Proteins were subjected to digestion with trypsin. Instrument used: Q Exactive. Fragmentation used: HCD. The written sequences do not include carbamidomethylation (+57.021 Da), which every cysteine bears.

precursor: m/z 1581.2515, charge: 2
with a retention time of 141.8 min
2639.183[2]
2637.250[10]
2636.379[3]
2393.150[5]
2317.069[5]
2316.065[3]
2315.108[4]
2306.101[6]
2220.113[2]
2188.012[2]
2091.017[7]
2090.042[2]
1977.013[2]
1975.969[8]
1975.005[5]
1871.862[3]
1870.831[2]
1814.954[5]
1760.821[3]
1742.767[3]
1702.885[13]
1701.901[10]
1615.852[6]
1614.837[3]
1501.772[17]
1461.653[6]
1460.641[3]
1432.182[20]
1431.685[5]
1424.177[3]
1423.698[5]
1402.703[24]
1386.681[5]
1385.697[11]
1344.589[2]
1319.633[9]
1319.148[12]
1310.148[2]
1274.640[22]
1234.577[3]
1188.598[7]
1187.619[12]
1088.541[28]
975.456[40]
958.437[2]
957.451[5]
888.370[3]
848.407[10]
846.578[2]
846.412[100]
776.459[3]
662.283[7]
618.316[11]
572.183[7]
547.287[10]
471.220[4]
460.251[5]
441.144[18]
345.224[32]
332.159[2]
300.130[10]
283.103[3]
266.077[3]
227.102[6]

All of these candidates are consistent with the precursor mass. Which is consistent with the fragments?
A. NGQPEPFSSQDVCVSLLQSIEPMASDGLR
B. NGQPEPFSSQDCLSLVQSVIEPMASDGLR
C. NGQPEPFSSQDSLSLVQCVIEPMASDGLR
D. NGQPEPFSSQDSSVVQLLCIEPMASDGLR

NGQPEPFSSQDCLSLVQSVIEPMASDGLR (B). Looking at matched b and y ions, we get 12 for A, 19 for B, 13 for C and 13 for D.

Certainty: confident
Fragment annotation: 227.102 int(PE) | 283.103 b3-NH3 | 300.130 b3 | 332.159 int(PFS) | 345.224 y3 | 460.251 y4 | 547.287 y5 | 618.316 y6 | 846.412 y8 | 957.451 y9-H2O | 958.437 y9-NH3 | 975.456 y9 | 1088.541 y10 | 1187.619 y11 | 1274.640 y12 | 1310.148 y24-NH3++ | 1385.697 y13-NH3 | 1402.703 y13 | 1431.685 y26++ | 1501.772 y14 | 1614.837 y15 | 1701.901 y16 | 1742.767 b16-NH3 | 1814.954 y17 | 1870.831 b17-NH3 | 1975.005 y18 | 2090.042 y19 | 2316.065 b21 | 2317.069 b21 M+1